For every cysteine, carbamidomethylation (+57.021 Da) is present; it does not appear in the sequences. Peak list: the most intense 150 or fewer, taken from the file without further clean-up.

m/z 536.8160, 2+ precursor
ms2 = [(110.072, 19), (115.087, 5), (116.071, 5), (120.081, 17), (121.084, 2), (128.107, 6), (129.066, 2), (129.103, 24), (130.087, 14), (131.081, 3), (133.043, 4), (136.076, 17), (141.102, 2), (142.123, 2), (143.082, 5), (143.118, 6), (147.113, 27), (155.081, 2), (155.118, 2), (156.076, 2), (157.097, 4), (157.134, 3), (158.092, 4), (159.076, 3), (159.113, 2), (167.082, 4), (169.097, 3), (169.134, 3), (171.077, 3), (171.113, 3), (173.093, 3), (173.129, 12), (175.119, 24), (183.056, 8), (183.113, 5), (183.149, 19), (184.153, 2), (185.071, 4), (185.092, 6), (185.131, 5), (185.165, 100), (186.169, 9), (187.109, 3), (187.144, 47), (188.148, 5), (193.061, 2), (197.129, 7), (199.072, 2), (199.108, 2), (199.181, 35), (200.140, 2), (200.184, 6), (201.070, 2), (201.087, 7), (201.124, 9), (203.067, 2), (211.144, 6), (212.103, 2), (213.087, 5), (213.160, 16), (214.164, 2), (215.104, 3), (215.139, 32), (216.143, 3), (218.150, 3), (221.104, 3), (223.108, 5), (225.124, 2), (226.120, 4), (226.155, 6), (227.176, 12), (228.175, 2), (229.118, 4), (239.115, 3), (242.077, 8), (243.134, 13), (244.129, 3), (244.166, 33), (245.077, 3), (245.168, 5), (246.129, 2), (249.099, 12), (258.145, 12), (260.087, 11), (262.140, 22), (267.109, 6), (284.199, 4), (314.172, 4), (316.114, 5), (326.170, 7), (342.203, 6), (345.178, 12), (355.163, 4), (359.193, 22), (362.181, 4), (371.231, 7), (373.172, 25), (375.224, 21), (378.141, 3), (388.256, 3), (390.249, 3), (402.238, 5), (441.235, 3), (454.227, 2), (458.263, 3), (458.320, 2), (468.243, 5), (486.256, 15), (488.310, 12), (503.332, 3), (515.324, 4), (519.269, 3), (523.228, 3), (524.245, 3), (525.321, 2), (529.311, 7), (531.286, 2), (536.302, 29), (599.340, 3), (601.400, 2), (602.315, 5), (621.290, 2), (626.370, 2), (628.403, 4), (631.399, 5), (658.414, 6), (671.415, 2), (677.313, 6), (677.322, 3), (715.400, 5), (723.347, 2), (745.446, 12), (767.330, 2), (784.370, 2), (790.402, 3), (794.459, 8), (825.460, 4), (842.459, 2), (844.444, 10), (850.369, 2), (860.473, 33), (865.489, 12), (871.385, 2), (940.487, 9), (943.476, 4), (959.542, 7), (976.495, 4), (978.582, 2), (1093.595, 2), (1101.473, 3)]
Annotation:
147.113	y1 +K
262.140	y2 +D
375.224	y3 +L
488.310	y4 +L
658.414	y6 +GL
745.446	y7 +S
860.473	y8 +D
959.542	y9 +V
213.160	b2 +LV
129.103	y1-H2O
130.087	y1-NH3
244.129	y2-H2O
842.459	y8-H2O
454.227	b5-H2O
185.165	a2
242.077	int DSG-H2O
258.145	int SGL
260.087	int DSG
284.199	int GLL
342.203	int LLD
371.231	int SGLL
373.172	int DSGL
186.169	a2 M+1
214.164	b2 M+1
Possible peptides:
* LVDSGLLLDK (99%)
Explained intensity: 33%
Cleavages seen: 8 of 9
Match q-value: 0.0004
Observed mass: 1071.617 Da
Residues the ladder does not order: G5-L6

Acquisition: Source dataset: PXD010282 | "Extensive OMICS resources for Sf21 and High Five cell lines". Species listed for the study: Spodoptera frugiperda and Trichoplusia ni. Conditions of this sample: strain: Sf21; material: cells; extract: tryptic peptides, high pH reversed-phase prefractionated; method: MaxQuant Andromeda peak list, HCD FTMS. Protein cleavage by trypsin. Note that fragments of known charge are reported as if singly charged.